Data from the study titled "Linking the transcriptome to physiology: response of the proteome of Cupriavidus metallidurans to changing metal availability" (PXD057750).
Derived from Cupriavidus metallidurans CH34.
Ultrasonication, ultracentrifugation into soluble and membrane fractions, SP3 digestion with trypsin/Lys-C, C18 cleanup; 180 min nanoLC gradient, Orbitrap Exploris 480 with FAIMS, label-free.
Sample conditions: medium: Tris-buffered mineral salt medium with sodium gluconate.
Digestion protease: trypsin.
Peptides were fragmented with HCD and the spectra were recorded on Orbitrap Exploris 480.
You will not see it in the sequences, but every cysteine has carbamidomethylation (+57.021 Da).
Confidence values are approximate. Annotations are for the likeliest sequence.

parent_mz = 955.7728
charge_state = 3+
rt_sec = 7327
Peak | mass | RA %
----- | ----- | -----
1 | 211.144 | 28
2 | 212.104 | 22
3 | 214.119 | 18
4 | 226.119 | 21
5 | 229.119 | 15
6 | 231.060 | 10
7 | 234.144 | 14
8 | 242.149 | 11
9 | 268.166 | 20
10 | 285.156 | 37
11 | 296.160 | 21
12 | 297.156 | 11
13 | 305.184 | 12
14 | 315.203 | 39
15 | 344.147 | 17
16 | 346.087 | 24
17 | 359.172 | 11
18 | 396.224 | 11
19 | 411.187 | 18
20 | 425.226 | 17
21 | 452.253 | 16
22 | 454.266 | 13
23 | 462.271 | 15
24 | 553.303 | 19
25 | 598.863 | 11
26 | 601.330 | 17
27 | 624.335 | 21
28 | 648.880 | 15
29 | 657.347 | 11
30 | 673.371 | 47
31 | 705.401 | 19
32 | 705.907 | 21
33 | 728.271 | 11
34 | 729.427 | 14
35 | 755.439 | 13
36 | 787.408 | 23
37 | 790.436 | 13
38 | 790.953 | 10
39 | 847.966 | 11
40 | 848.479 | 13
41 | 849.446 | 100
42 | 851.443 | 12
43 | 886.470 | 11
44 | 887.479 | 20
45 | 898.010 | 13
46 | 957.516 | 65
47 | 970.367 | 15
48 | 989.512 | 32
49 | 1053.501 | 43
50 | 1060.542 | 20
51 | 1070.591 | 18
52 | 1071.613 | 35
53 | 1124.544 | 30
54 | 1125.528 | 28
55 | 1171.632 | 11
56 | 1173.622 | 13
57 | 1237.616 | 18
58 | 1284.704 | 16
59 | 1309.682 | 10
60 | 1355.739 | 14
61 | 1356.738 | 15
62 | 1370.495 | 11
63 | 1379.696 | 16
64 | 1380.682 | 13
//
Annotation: 234.144 [y2], 305.184 [y3], 452.253 [y4], 624.335 [y6], 849.446 [y8], 425.226 [y8(2+)], 1053.501 [y10], 1124.544 [y11], 1237.616 [y12], 1379.696 [y14], 296.160 [b3], 411.187 [b4], 728.271 [b7], 970.367 [b9], 1060.542 [y11-CH4SO], 1173.622 [y12-CH4SO], 268.166 [a3], 242.149 [internal-VAA], 297.156 [internal-PQA], 344.147 [internal-IDD], 346.087 [internal-DDD], 359.172 [internal-QMV]
Candidates:
- [Gln->pyro-Glu]-QAIDDDSNQTGQMVAALAGM[Oxidation]PQATFASK	almost certain, 99%
Mods: cyclisation to pyroglutamate on the N-terminus and oxidation on M20 | Chemical formula: C119H189N33O45S2 | Share of listed intensity explained: 37% | Bonds covered: 13 of 27 | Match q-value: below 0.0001 | From protein: Electron transfer flavoprotein subunit beta (etfB, Q1LQF3) | Position in protein: 136-163 | Order taken from the database: Q1-I3, D5-S7, N8-Q9, T10-V14, G19-M20, P21-Q22, A23-T24, S27-K28